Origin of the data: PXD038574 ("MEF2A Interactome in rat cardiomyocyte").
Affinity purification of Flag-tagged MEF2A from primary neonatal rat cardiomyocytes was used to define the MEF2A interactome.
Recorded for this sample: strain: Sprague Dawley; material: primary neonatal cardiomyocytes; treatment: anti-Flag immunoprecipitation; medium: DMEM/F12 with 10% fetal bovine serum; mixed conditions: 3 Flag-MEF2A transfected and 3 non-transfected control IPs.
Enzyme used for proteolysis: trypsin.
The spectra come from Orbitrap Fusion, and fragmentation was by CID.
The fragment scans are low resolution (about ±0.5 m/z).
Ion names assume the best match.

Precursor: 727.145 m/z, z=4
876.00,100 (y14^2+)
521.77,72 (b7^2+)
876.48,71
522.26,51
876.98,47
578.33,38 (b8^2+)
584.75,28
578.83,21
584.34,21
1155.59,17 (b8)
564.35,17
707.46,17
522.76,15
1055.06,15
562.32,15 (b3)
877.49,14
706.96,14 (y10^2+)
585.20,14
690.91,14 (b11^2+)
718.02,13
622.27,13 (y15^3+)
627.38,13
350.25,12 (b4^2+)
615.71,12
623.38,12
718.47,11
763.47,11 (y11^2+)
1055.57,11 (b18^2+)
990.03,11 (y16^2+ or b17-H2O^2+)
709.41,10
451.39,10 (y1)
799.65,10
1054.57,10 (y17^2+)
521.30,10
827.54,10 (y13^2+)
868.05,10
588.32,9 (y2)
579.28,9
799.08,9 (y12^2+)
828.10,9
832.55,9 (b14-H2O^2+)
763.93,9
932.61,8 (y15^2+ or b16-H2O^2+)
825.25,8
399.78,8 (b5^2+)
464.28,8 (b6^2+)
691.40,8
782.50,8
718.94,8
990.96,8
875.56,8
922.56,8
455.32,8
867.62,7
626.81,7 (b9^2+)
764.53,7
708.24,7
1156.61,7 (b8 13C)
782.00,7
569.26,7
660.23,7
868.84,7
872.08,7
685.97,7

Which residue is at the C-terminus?
That is lysine (K).

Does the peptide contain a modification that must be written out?
Yes. Reportable: an iTRAQ 8-plex tag on the N-terminus and an iTRAQ 8-plex tag on K22.

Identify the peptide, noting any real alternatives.
(itraq8)-AADHVEDLPGALSTLSDLHAHK(itraq8)
ID confidence: secure

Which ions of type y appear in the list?
y1, y2, y10, y11, y12, y13, y14, y15 and y17.

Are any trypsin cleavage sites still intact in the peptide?
It has none.

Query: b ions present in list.
b3, b4, b5, b6, b7, b8, b9, b11 and b18.

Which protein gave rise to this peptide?
Hemoglobin subunit alpha-1/2 (Hba1, P01946), residues 70 to 91 (shared; other genes: 4).